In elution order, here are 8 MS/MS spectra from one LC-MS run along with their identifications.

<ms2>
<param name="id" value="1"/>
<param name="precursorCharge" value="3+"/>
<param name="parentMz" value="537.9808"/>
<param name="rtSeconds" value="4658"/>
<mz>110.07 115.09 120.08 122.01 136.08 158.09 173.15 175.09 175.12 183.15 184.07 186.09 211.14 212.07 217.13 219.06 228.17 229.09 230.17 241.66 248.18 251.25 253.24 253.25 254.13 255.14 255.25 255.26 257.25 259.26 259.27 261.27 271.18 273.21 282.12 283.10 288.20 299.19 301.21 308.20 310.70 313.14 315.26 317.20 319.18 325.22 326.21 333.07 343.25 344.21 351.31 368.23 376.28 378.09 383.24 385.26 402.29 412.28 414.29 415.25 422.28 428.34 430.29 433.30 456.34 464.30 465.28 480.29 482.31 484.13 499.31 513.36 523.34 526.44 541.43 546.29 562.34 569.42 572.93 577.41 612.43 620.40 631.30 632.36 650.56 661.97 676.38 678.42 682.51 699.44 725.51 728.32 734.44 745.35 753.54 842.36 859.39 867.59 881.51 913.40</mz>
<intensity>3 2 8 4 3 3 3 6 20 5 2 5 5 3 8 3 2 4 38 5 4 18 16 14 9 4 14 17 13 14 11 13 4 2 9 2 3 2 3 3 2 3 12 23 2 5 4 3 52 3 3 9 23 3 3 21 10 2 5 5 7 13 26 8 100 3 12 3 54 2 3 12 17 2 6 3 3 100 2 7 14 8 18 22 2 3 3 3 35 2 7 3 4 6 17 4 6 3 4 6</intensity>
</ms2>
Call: [+229.1629]-LIIIANNC[+45.9877]PPLR
Confidence: good
Precursor neutral mass: 1610.921 Da
Explained peaks:
- 569.42: b3
- 456.34: b2
- 482.31: y4
- 343.25: b1
- 230.17: whole tag
- 682.51: b4
- 385.26: y3
- 175.12: y1
- 631.30: y5
- 753.54: b5
- 428.34: a2
- 315.26: a1
- 465.28: y4-NH3
- 368.23: y3-NH3
- 541.43: a3
- 745.35: y6
- 913.40: y8-NH3
- 859.39: y7
- 186.09: internal AN
- 241.66: y4++
- 211.14: internal PL
- 183.15: internal PL-CO
- 229.09: internal NN
- 842.36: y7-NH3
- 271.18: y2-NH3
- 158.09: y1-NH3
- 308.20: internal PPL
- 464.30: y4-H2O
- 378.09: internal NNC[+45.9877]
- 728.32: y6-NH3
- 288.20: y2
- 867.59: b6

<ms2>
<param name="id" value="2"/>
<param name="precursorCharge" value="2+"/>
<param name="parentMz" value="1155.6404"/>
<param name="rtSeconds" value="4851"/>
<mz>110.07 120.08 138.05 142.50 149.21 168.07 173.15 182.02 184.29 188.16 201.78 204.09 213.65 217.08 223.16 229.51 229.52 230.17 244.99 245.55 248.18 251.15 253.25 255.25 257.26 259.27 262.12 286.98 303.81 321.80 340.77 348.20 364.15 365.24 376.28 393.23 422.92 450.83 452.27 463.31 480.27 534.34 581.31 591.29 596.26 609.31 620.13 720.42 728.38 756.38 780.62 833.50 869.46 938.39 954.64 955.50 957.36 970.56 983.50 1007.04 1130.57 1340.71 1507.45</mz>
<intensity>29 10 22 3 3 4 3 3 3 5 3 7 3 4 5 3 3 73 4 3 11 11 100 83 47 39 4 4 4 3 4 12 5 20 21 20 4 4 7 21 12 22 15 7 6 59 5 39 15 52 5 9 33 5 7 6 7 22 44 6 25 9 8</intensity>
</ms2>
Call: (+229.16)-YSEFINFPIHIWASK(+229.16)
Confidence: firm
Precursor neutral mass: 2309.266 Da
Explained peaks:
- 230.17: whole tag
- 609.31: b3
- 756.38: b4
- 983.50: b6
- 720.42: y4
- 869.46: b5
- 110.07: immonium H
- 1130.57: b7
- 970.56: y6
- 534.34: y3
- 376.28: y1
- 463.31: y2
- 365.24: a1
- 393.23: b1
- 581.31: a3
- 728.38: a4
- 480.27: b2
- 348.20: internal PIH
- 251.15: internal IH
- 120.08: immonium F
- 833.50: y5
- 1340.71: b9
- 452.27: a2
- 591.29: b3-H2O
- 364.15: internal SEF
- 223.16: internal IH-CO
- 217.08: internal SE
- 262.12: internal NF

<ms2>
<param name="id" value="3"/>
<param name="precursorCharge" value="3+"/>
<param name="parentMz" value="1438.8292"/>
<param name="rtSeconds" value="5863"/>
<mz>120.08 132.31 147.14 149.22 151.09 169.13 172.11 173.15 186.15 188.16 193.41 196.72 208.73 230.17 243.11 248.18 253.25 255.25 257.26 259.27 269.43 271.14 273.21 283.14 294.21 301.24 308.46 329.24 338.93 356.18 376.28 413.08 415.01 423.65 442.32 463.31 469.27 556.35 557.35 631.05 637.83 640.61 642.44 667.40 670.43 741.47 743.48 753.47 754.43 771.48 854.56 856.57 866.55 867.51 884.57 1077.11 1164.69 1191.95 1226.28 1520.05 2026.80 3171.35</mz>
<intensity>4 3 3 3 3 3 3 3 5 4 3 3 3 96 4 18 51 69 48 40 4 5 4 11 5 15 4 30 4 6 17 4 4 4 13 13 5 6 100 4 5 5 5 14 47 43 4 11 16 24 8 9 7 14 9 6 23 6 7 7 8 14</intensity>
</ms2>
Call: (+229.16)-VLDLTIPVNK(+229.16)PGQLQSFLLSGTQNQPSLLSGFSK(+229.16)
Confidence: good
Precursor neutral mass: 4313.466 Da
Explained peaks:
- 557.35: b3
- 230.17: whole tag
- 670.43: b4
- 329.24: b1
- 771.48: b5
- 1164.69: y9
- 376.28: y1
- 754.43: y5
- 301.24: a1
- 667.40: y4
- 867.51: y6
- 442.32: b2
- 463.31: y2
- 753.47: b5-H2O
- 283.14: internal PGQ
- 884.57: b6
- 856.57: a6
- 866.55: b6-H2O
- 642.44: a4
- 743.48: a5
- 120.08: immonium F

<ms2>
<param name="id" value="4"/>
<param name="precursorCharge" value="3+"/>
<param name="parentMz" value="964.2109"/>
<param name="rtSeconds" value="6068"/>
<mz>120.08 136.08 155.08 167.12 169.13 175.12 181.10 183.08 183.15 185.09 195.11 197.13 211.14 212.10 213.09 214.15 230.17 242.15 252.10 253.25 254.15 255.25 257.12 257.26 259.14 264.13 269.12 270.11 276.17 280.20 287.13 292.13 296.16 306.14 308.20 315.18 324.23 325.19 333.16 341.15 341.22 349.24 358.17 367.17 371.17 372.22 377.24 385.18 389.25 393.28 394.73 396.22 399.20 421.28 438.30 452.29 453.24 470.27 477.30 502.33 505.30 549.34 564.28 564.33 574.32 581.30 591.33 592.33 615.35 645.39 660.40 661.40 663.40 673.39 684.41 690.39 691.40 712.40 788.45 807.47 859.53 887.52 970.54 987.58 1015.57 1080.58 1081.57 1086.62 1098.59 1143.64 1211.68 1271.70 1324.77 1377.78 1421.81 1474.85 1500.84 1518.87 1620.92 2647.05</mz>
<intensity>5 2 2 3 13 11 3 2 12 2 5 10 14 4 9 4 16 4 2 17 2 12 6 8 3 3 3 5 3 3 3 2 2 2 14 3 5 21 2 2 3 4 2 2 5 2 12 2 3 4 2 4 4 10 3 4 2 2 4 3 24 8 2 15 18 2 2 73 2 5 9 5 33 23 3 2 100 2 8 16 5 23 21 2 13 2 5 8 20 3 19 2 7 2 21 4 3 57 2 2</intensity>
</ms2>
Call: (+229.16)-FQSVPVQAGQTPPLLQYFGTLLTR
Confidence: firm
Precursor neutral mass: 2889.611 Da
Explained peaks:
- 691.40: b4
- 592.33: b3
- 1518.87: y13
- 663.40: a4
- 505.30: b2
- 673.39: b4-H2O
- 887.52: b6
- 1421.81: y12
- 970.54: y8
- 325.19: internal PVQ
- 1098.59: y9
- 1211.68: y10
- 574.32: b3-H2O
- 230.17: whole tag
- 807.47: y7
- 564.33: a3
- 308.20: internal PPL
- 211.14: internal PL
- 1015.57: b7
- 169.13: internal VP-CO
- 183.15: internal PL-CO
- 377.24: b1
- 175.12: y1
- 421.28: internal PPLL
- 197.13: internal VP
- 660.40: y6
- 1086.62: b8
- 788.45: b5
- 549.34: internal PPLLQ
- 1324.77: y11
- 257.12: internal QAG
- 120.08: immonium F
- 1081.57: y9-NH3
- 195.11: internal PP
- 324.23: internal PLL
- 349.24: a1
- 452.29: internal PLLQ
- 214.15: internal LQ-CO
- 477.30: a2
- 242.15: internal LQ
- 396.22: internal PVQA
- 259.14: y2-NH3
- 389.25: y3
- 1500.84: y13-H2O
- 276.17: y2
- 1143.64: b9
- 167.12: internal PP-CO
- 287.13: internal GQT
- 264.13: internal QY-CO
- 502.33: y4
- 269.12: internal GQT-H2O
- 372.22: y3-NH3
- 712.40: internal PPLLQY
- 136.08: immonium Y
- 581.30: internal PVQAGQ
- 1080.58: y9-H2O
- 615.35: internal PLLQY
- 453.24: internal PVQAG
- 292.13: internal QY
- 385.18: internal QAGQ
- 306.14: internal FGT
- 987.58: a7
- 1271.70: b10
- 358.17: internal AGQT
- 296.16: internal TPP

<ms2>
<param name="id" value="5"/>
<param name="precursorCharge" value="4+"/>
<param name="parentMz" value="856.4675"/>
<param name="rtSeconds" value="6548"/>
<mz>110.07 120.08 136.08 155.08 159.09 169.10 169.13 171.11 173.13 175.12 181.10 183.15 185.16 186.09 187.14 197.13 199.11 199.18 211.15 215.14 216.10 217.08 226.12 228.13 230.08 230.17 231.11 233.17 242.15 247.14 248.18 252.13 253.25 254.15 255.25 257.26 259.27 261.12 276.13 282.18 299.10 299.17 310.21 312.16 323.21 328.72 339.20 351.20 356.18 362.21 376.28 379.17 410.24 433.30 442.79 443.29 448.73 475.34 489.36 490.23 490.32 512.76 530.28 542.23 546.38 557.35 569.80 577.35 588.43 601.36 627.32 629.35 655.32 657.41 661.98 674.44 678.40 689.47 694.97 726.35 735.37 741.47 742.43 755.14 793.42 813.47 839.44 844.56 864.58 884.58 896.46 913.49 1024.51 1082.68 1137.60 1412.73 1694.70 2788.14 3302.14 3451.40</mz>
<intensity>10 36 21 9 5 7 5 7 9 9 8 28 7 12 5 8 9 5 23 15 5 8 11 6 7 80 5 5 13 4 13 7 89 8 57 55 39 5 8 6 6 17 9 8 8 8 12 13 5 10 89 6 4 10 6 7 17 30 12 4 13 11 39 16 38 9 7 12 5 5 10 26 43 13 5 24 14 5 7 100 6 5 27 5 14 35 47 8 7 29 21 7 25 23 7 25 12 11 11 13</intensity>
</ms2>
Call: [+229.1629]-C[+45.9877]YIALGQLQFVISEINDSAPTPLQAVK[+229.1629]
Confidence: good
Precursor neutral mass: 3421.841 Da
Explained peaks:
- 726.35: b4
- 376.28: y1
- 230.17: whole tag
- 839.44: b5
- 655.32: b3
- 546.38: y3
- 120.08: immonium F
- 475.34: y2
- 884.58: y6
- 1412.73: b10
- 1024.51: b7
- 674.44: y4
- 1082.68: y8
- 136.08: immonium Y
- 896.46: b6
- 299.17: internal LGQ
- 542.23: b2
- 242.15: internal ALG
- 657.41: y4-NH3
- 339.20: internal PLQ
- 627.32: a3
- 1137.60: b8
- 379.17: b1
- 442.79: y6++
- 410.24: internal PLQA

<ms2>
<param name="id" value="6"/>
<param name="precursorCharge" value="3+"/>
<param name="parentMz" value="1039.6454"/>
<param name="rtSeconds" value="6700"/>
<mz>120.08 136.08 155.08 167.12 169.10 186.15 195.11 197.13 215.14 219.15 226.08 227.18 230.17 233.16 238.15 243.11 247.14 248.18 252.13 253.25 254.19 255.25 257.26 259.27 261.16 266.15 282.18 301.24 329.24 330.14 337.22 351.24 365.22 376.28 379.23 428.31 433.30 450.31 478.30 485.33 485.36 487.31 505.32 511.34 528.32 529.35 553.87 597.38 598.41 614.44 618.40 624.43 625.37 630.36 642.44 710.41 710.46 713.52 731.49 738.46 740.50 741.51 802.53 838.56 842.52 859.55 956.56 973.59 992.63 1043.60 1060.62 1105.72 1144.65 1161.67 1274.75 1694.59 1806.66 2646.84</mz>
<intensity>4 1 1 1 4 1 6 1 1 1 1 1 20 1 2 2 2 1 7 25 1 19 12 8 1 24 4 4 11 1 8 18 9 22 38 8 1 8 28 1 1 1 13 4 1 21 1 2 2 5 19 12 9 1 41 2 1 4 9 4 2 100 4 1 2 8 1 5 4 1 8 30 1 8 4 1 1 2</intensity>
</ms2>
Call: (+229.16)-VVTIVPPGIPPAIVFILTSNGAILEK(+229.16)
Confidence: firm
Precursor neutral mass: 3115.914 Da
Explained peaks:
- 741.51: b5
- 642.44: b4
- 379.23: internal IPPA
- 1105.72: b9
- 478.30: internal PPAIV
- 266.15: internal PPA
- 376.28: y1
- 529.35: b3
- 230.17: whole tag
- 618.40: y3
- 505.32: y2
- 624.43: b4-H2O
- 329.24: b1
- 731.49: y4
- 625.37: internal PPAIVF
- 365.22: internal PPGI
- 428.31: b2
- 1060.62: y8
- 1161.67: y9
- 859.55: y6
- 252.13: internal PPG
- 195.11: internal PP
- 614.44: a4
- 973.59: y7
- 120.08: immonium F
- 713.52: a5
- 992.63: b8
- 511.34: b3-H2O
- 169.10: internal PA
- 301.24: a1
- 282.18: internal PAI
- 1274.75: y10
- 802.53: y5
- 842.52: y6-NH3
- 247.14: internal VF
- 243.11: internal NGA
- 261.16: internal FI
- 167.12: internal PP-CO
- 233.16: internal FI-CO
- 487.31: y2-H2O
- 215.14: internal TI
- 330.14: internal SNGA
- 1144.65: y9-NH3
- 1043.60: y8-NH3
- 197.13: internal VP
- 219.15: internal VF-CO
- 227.18: internal IL
- 528.32: internal PAIVF
- 838.56: b6
- 956.56: y7-NH3

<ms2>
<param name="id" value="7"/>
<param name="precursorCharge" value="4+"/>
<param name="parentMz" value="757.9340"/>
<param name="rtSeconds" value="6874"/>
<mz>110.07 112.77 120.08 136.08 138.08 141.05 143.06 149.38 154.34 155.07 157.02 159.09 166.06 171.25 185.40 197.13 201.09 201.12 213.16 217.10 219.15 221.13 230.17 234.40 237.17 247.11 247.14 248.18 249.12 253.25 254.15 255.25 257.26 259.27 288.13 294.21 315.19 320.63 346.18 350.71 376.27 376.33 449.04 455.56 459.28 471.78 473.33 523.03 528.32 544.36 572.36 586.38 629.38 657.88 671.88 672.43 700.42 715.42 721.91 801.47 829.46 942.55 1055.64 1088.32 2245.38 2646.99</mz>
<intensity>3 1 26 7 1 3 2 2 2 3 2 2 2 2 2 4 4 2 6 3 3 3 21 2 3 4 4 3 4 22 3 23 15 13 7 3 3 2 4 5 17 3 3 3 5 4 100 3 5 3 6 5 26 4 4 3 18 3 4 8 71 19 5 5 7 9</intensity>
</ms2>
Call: (+229.16)-GTALGAEIIGTFVLVYTVFSATDPK(+229.16)
Confidence: good
Precursor neutral mass: 3027.707 Da
Explained peaks:
- 473.33: y2
- 829.46: b7
- 629.38: b5
- 120.08: immonium F
- 230.17: whole tag
- 942.55: b8
- 700.42: b6
- 376.27: y1
- 801.47: a7
- 136.08: immonium Y
- 213.16: internal VL
- 572.36: b4
- 459.28: b3
- 1055.64: b9
- 249.12: internal TF
- 201.09: internal AE
- 247.14: internal FV
- 219.15: internal FV-CO
- 672.43: a6
- 237.17: y2++
- 544.36: a4
- 221.13: internal TF-CO
- 201.12: internal TV

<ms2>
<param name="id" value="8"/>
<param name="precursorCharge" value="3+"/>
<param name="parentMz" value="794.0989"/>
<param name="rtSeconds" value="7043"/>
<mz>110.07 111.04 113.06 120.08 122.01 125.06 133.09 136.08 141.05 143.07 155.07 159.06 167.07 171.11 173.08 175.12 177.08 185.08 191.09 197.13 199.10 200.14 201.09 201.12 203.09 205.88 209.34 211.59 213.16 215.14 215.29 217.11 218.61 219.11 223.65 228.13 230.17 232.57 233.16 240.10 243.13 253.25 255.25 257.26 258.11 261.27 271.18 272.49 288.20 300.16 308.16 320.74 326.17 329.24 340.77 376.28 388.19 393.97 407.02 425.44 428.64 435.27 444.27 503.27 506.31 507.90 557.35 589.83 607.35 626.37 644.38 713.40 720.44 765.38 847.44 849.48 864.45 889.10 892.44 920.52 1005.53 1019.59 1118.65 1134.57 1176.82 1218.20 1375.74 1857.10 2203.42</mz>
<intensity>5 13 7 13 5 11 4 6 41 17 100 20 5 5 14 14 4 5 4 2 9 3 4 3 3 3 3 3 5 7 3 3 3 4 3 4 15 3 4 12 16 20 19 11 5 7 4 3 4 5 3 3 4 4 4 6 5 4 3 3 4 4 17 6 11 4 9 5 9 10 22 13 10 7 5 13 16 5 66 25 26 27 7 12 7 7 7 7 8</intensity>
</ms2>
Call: [+229.1629]-VDLSC[+45.9877]VLEQVVAELTAFLR
Confidence: good
Precursor neutral mass: 2379.275 Da
Explained peaks:
- 892.44: b6
- 1019.59: y9
- 1005.53: b7
- 920.52: y8
- 644.38: b4
- 444.27: b2
- 864.45: a6
- 230.17: whole tag
- 175.12: y1
- 849.48: y7
- 120.08: immonium F
- 1134.57: b8
- 506.31: y4
- 720.44: y6
- 626.37: b4-H2O
- 557.35: b3
- 607.35: y5
- 1118.65: y10
- 1375.74: y12
- 300.16: internal VAE
- 271.18: y2-NH3
- 288.20: y2
- 435.27: y3
- 329.24: b1

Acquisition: In terms of species, the sample is from Lathyrus oleraceus subsp. oleraceus. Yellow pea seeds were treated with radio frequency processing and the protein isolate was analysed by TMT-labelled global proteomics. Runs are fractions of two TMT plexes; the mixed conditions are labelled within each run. Recorded for this sample: material: seed protein isolate. The enzyme used for digestion was trypsin. Which instrument? Q Exactive.